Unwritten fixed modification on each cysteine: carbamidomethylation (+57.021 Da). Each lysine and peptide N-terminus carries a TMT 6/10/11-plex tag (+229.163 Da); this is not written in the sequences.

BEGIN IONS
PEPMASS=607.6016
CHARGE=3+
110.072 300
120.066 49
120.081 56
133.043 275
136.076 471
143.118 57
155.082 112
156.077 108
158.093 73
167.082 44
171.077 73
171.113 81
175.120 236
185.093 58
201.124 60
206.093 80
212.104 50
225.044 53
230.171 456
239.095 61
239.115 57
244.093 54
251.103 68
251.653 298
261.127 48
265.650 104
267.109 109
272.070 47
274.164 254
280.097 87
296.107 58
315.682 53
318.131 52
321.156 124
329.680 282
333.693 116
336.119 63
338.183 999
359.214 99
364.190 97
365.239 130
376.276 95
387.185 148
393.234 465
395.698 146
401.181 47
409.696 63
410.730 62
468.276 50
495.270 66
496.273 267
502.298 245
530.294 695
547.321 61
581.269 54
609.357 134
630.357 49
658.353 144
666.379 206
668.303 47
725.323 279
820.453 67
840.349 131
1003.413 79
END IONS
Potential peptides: {"YHQCYN[+0.9840]GSGADYR": "confident"}
Monoisotopic mass: 1819.7787 Da
Protein: Tyrosine-protein kinase transmembrane receptor ROR2 (Ror2, Q9Z138)
Protein positions: 313-325
Species: Mus musculus
Stretches of unproven order: G9-D11
Fragment ions:
110.072  immonium H
133.043  immonium C(cam)
136.076  immonium Y
158.093  y1-NH3
175.120  y1
230.171  cleaved tag
244.093  int(GAD)
265.650  b2 2+
321.156  y2-NH3
329.680  b3 2+
336.119  int(YN[+0.9840]G)
338.183  y2
365.239  a1
393.234  b1
401.181  b4-NH3 2+
409.696  b4 2+
502.298  a2
530.294  b2
581.269  y5
630.357  a3
658.353  b3
668.303  y6
725.323  y7
840.349  y8
1003.413  y9

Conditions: In terms of species, the sample is from Mus musculus.